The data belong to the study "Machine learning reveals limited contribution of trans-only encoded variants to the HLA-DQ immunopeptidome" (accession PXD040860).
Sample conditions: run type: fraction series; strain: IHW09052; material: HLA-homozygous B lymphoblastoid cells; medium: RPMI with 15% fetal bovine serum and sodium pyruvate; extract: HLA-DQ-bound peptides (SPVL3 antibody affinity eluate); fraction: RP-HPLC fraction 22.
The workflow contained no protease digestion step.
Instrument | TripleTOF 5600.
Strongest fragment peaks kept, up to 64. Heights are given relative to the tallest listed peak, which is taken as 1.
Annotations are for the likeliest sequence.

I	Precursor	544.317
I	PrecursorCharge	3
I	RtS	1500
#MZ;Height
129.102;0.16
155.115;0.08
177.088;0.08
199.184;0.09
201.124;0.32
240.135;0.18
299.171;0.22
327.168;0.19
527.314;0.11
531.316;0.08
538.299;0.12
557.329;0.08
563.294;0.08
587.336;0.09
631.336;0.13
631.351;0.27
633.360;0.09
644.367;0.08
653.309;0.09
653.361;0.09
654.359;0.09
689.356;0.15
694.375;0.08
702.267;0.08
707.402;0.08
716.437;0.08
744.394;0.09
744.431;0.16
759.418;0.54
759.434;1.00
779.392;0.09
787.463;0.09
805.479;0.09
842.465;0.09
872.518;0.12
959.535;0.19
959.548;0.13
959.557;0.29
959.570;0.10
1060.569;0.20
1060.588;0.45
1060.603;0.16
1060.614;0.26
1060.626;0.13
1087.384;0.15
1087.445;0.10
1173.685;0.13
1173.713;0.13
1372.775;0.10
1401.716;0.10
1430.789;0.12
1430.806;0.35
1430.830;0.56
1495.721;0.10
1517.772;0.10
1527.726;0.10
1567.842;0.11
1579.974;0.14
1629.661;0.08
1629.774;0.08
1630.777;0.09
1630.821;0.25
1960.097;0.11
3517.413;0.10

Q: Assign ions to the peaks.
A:
- b2, 201.124
- b3-18, 240.135
- b4-18, 327.168
- y10^2+, 587.336
- y5, 631.336
- y13-17^2+, 707.402
- y6, 744.431
- b8, 759.418
- y14^2+, 759.434
- y7, 872.518
- y8, 959.548
- y9, 1060.603
- y10, 1173.685
- y13, 1430.830

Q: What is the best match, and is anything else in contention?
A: ISGSIITSKILDREV
How sure: 0.99

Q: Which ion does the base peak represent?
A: The identity of the m/z 759.434 peak is y14^2+: the last 14 residues (SGSIITSKILDREV), charge 2+.

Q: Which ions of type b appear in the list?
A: b2 and b8.

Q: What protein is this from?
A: Desmocollin-3 (DSC3, Q14574), residues 523 to 537.